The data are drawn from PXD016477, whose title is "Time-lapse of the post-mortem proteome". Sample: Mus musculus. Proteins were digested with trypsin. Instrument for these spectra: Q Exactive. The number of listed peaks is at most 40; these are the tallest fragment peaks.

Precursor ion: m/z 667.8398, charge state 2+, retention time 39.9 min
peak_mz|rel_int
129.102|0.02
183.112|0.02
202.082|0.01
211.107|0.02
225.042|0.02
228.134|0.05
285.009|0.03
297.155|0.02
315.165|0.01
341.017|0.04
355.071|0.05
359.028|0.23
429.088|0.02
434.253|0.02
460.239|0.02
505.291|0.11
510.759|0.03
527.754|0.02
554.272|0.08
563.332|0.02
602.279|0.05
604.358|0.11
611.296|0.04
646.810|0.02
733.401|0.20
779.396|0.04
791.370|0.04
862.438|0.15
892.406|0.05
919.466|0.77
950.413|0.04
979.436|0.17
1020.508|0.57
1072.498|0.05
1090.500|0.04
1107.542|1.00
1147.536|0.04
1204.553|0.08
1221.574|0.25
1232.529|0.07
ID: INSTGEEVAMRK [secure, 99%]
PTMs: none
Formula: C54H95N17O20S
Intensity explained: 78%
Bond coverage: 9 of 11
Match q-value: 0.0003
Neutral mass: 1333.665 Da
Residues the ladder does not order: M10-K12
Fragment matches: y3 +MRK = 434.253; y4 +A = 505.291; y5 +V = 604.358; y6 +E = 733.401; y7 +E = 862.438; y8 +G = 919.466; y8++ = 460.239; y9 +T = 1020.508; y9++ = 510.759; y10 +S = 1107.542; y10++ = 554.272; y11 +N = 1221.574; y11++ = 611.296; b2 +IN = 228.134; b3 +S = 315.165; b6 +TGE = 602.279; y1-H2O = 129.102; y11-NH3 = 1204.553; b2-NH3 = 211.107; b3-H2O = 297.155; int. NS = 202.082